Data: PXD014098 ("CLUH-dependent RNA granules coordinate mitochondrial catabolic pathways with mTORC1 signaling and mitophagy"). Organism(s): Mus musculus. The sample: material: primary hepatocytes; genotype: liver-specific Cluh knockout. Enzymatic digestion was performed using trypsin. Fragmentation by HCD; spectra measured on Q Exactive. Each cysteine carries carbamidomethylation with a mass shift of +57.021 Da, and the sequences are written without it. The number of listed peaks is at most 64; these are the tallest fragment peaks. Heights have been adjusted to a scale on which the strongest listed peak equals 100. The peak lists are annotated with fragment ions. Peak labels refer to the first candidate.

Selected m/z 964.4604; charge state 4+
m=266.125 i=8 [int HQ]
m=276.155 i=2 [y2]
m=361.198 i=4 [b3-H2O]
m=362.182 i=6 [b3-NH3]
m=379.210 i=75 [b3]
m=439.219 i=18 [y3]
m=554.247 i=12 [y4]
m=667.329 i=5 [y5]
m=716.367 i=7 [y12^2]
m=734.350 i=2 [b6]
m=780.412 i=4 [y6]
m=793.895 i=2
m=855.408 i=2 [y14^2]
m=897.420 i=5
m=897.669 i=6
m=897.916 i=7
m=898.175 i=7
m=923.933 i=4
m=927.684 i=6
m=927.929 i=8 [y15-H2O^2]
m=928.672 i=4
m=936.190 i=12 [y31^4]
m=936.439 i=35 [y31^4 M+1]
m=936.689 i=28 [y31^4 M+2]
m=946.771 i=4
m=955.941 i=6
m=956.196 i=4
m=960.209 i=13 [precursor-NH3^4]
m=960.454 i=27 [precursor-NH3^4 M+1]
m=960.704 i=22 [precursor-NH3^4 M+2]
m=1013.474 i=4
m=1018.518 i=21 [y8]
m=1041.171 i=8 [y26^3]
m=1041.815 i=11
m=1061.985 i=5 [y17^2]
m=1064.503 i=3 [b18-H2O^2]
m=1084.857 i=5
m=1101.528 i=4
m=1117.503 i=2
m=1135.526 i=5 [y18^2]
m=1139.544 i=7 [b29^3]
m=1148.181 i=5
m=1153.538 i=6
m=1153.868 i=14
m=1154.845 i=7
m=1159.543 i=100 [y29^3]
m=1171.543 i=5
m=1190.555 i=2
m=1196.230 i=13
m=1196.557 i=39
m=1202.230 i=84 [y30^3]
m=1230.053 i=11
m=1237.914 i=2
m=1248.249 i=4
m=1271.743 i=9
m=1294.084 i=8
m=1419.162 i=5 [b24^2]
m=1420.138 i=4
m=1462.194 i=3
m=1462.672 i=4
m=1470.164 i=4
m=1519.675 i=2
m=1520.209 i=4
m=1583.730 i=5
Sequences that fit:
* LHQPEEVRGSAFYAFSYYYDRAADTHLIDYEK (strong)
Modifications: none | Matched intensity: 69% | Protein match: Ectonucleoside triphosphate diphosphohydrolase 5 (Entpd5, Q9WUZ9) | Order taken from the database: P4-E6, V7-A14, S16-Y18, Y19-D20, R21-D24, T25-H26, E31-K32